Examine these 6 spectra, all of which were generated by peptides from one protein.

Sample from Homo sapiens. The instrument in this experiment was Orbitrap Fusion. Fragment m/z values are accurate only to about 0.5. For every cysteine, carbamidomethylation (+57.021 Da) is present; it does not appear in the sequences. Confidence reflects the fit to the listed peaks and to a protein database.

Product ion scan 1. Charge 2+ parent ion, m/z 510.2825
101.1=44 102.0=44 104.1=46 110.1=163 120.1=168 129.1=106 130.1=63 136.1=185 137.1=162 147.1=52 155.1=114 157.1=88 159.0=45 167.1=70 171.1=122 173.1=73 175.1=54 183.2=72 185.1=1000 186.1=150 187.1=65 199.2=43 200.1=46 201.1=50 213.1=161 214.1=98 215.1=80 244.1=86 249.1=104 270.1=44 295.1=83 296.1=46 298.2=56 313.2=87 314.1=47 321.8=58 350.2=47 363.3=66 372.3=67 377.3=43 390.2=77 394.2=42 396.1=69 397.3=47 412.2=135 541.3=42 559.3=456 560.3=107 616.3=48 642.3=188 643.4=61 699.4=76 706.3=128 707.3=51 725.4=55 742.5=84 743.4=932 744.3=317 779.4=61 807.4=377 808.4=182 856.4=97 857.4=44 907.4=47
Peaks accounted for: y2 at 313.2, y3 at 412.2, y4 at 559.3, y5 at 706.3, y6 at 807.4, b2 at 213.1, b3 at 314.1, y1-H2O at 167.1, y2-H2O at 295.1, y3-H2O at 394.2, y4-H2O at 541.3, y1 or a2 at 185.1, imm F at 120.1, y4 M+1 at 560.3, y6 M+1 at 808.4
Putative IDs:
1. VITM(ox)FVQR(+10) (0.99)

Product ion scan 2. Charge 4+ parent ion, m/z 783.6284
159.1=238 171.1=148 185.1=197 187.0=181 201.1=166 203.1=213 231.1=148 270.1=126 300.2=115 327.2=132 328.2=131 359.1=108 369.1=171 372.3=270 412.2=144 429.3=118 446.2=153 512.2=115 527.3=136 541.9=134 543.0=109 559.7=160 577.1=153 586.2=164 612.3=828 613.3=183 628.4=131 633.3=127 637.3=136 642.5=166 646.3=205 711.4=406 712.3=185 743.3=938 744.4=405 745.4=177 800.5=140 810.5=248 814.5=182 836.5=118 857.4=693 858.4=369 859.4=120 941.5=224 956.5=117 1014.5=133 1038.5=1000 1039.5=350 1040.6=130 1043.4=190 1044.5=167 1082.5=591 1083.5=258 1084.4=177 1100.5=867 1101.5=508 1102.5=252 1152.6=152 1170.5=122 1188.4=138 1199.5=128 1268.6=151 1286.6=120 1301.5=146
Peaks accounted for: y1 at 185.1, y3 at 446.2, y5 at 646.3, y6 at 743.3, y6(2+) at 372.3, y7 at 857.4, y7(2+) at 429.3, y8 at 956.5, y9 at 1043.4, y10 at 1100.5, y11 at 1199.5, y12 at 1286.6, y23(2+) at 1152.6, b2 at 231.1, b3 at 359.1, b10 at 1014.5, b12 at 1188.4, b13 at 1301.5, y10-H2O at 1082.5, y12-H2O at 1268.6, b12-H2O at 1170.5, b17-H2O(2+) at 814.5, a2 at 203.1, y6 M+1 at 744.4, y7 M+1 at 858.4
Putative IDs:
1. TEQGGAHFSVSSLAEGSVTSVGSVNPAENFR(+10) (0.99)

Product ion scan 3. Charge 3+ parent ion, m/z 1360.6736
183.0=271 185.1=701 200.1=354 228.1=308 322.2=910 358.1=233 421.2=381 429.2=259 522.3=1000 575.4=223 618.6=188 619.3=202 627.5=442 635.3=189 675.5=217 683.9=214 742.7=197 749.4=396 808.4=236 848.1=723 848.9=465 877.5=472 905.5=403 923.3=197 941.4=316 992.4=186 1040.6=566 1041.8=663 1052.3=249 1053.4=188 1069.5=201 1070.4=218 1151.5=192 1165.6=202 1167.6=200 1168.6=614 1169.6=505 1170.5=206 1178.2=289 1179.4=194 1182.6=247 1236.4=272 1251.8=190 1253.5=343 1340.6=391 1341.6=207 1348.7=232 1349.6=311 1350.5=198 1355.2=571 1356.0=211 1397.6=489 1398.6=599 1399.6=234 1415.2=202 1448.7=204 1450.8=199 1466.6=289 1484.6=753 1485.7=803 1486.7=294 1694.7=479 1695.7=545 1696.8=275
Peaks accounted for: y1 at 185.1, y2 at 322.2, y3 at 421.2, y4 at 522.3, y5 at 635.3, y6 at 749.4, y7 at 877.5, y8 at 1040.6, y9 at 1168.6, y11 at 1340.6, y12 at 1397.6, y13 at 1484.6, y15 at 1694.7, y15(2+) at 848.1, y19(2+) at 1041.8, y22(2+) at 1178.2, y23(2+) at 1251.8, b2 at 228.1, b5 at 575.4, b9 at 1069.5, b10 at 1182.6, b11 at 1253.5, b11(2+) at 627.5, b12(2+) at 683.9, y9-NH3 at 1151.5, y13-H2O at 1466.6, b3-NH3 at 358.1, b4-NH3 at 429.2, b7-NH3 at 808.4, b8-NH3 at 923.3, b10-NH3 at 1165.6, a2 at 200.1, y25-H2O(2+) or b12-H2O at 1348.7, b13-NH3 or b28-NH3(2+) at 1448.7, y9 M+1 at 1169.6, y11 M+1 at 1341.6, y13 M+1 at 1485.7
Putative IDs:
1. QVFAENK(+8)DEIALVLFGTDGTDNPLSGGDQYQNITVHR(+10) (0.99)

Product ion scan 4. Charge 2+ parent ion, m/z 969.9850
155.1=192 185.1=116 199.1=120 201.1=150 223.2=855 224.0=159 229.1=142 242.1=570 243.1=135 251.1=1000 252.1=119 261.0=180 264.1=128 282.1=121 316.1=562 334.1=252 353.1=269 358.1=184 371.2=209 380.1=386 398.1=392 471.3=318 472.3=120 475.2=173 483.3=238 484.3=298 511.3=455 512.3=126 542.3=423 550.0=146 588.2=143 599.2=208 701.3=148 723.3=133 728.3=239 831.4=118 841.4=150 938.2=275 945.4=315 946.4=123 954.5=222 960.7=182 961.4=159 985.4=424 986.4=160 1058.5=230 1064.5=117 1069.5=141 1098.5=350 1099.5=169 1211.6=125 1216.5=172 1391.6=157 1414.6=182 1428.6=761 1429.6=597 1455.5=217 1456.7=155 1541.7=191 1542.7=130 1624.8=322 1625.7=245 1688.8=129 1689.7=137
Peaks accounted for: y1 at 155.1, y2 at 242.1, y3 at 371.2, y4 at 484.3, y5 at 599.2, y6 at 728.3, y7 at 841.4, y8 at 954.5, y9 at 1069.5, y10 at 1216.5, y12 at 1428.6, y13 at 1541.7, y14 at 1688.8, b2 at 251.1, b3 at 398.1, b4 at 511.3, b6 at 723.3, b8 at 985.4, b9 at 1098.5, b10 at 1211.6, b12 at 1455.5, y3-H2O at 353.1, b3-H2O at 380.1, a2 at 223.2, a4 at 483.3, parent-H2O(2+) at 960.7, b4 M+1 at 512.3, b8 M+1 at 986.4, b9 M+1 at 1099.5, y12 M+1 at 1429.6, b12 M+1 at 1456.7, y13 M+1 at 1542.7, y14 M+1 at 1689.7
Putative IDs:
1. HLM(ox)LPDFDLLEDIESK(+8) (0.99)

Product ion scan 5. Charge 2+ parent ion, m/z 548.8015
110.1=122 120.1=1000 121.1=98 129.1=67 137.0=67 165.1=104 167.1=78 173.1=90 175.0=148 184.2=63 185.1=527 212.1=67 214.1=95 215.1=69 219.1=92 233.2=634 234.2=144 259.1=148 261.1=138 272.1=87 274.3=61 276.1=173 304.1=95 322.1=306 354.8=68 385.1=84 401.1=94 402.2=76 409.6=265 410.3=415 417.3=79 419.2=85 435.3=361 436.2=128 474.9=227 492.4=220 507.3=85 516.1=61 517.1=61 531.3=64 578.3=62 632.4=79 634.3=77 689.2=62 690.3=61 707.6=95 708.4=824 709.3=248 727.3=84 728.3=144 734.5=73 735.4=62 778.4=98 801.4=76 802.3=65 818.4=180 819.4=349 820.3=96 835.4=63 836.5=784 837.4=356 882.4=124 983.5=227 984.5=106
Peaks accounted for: y1 at 185.1, y2 at 322.1, y3 at 435.3, y5 at 708.4, y5(2+) at 354.8, y6 at 836.5, y6(2+) at 419.2, y7 at 983.5, y7(2+) at 492.4, b2 at 261.1, y1-H2O at 167.1, y2-H2O at 304.1, y3-H2O at 417.3, y6-H2O at 818.4, y6-NH3 at 819.4, a2 at 233.2, a5 at 634.3, imm H at 110.1, imm F at 120.1, y3 M+1 at 436.2, y5 M+1 at 709.3, y6-NH3 M+1 at 820.3, y6 M+1 at 837.4, y7 M+1 at 984.5
Putative IDs:
1. LFQCLLHR(+10) (0.99)

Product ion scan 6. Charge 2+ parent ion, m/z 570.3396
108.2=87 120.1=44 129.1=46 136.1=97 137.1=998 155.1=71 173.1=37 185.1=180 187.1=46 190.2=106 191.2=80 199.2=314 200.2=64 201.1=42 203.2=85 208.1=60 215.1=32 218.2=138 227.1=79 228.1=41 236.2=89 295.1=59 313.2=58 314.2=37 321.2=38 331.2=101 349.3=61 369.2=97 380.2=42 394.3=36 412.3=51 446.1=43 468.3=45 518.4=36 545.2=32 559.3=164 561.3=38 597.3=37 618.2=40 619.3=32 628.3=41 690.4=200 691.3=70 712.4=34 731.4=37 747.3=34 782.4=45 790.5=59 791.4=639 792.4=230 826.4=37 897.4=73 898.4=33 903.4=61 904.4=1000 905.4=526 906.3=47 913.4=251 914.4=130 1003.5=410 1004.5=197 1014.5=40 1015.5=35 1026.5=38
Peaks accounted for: y1 at 185.1, y2 at 313.2, y3 at 412.3, y4 at 559.3, y5 at 690.4, y6 at 791.4, y7 at 904.4, y8 at 1003.5, b2 at 236.2, b3 at 349.3, y2-H2O at 295.1, y3-H2O at 394.3, b2-H2O at 218.2, b3-H2O at 331.2, a2 at 208.1, a3 at 321.2, parent-H2O(2+) at 561.3, imm F at 120.1, y5 M+1 at 691.3, y6 M+1 at 792.4, y7 M+1 at 905.4, y8 M+1 at 1004.5
Putative IDs:
1. K(+8)VITMFVQR(+10) (0.99)

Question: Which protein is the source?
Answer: X-ray repair cross-complementing protein 5 (XRCC5, P13010).

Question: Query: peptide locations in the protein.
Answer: KVITMFVQR (36-44), VITMFVQR (37-44), QVFAENKDEIALVLFGTDGTDNPLSGGDQYQNITVHR (45-81), HLMLPDFDLLEDIESK (82-97), LFQCLLHR (490-497), TEQGGAHFSVSSLAEGSVTSVGSVNPAENFR (569-599).

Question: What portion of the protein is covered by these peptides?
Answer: The sequence coverage is 101 of 732 residues, equal to 14%.